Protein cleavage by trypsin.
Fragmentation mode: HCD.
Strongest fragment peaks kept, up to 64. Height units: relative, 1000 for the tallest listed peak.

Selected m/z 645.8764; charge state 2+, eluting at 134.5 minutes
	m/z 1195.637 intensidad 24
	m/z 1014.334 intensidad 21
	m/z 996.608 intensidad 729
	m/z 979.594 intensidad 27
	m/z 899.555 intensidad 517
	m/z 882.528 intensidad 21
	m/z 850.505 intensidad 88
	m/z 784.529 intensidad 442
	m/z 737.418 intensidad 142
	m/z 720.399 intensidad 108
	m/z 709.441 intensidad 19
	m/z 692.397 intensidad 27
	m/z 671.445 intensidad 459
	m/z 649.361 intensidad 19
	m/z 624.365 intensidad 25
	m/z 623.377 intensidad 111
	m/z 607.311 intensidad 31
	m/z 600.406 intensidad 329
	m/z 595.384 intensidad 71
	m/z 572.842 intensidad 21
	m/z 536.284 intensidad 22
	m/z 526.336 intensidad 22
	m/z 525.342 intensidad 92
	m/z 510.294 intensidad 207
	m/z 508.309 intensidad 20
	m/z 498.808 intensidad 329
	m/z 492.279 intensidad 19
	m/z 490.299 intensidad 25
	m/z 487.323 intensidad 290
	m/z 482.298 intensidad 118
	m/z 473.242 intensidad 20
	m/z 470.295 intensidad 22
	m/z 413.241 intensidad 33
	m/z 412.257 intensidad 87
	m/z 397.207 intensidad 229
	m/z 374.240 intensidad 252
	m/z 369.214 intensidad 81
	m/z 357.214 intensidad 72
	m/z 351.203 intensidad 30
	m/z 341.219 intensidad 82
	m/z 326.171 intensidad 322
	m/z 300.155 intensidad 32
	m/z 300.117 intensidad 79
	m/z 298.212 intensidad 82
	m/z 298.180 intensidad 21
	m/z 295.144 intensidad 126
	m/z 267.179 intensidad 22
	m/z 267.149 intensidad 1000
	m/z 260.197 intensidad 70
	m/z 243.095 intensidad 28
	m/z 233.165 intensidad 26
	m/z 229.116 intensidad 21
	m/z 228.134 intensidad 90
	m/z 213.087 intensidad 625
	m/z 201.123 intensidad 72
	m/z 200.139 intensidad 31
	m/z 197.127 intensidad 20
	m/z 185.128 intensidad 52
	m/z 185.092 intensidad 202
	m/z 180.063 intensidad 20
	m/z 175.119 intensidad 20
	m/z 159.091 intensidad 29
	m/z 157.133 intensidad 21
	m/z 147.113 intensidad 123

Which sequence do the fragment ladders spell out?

Precursor (2+) at m/z 645.8764: neutral mass 1289.738 Da.

We read the y series from the C-terminus, starting from water plus a proton (19.018):
y1 147.113: +128.095 = K
y2 260.197: +113.084 = L/I
y3 374.240: +114.043 = N
y4 487.323: +113.083 = L/I
y5 600.406: +113.083 = L/I
y6 671.445: +71.039 = A
y7 784.529: +113.084 = L/I
y8 899.555: +115.026 = D
y9 996.608: +97.053 = P
Gap from the last y ion to MH+: 294.14 = a gap consistent with F + F

These steps get as far as (294.14 Da)PDLALLNLK, leaving the gaps open. Read L as L or I.

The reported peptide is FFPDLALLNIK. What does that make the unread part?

The gap of 294.14 is FF, calculated 294.137.
Its calculated mass is 1289.738 Da, and the precursor gives 1289.738.

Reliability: firm
Peak identities:
ion	m/z
y1	147.11
int(LA-CO)	157.13
int(PD-CO)	185.09
int(LA)	185.13
int(LN-CO)	200.14
int(DL-CO)	201.12
int(PD)	213.09
int(LN)	228.13
int(DL)	229.12
y2	260.20
a2	267.15
b2	295.14
int(LAL)	298.21
int(DLA)	300.16
int(PDL)	326.17
int(LLN)	341.22
y3-NH3	357.21
y3	374.24
int(PDLA)	397.21
int(ALLN)	412.26
int(DLAL)	413.24
y4-NH3	470.30
int(FPDL)	473.24
y4	487.32
y9-NH3++	490.30
y9++	498.81
int(PDLAL)	510.29
y5	600.41
int(PDLALL)	623.38
y6	671.45
y7	784.53
y8-NH3	882.53
y8	899.56
y9	996.61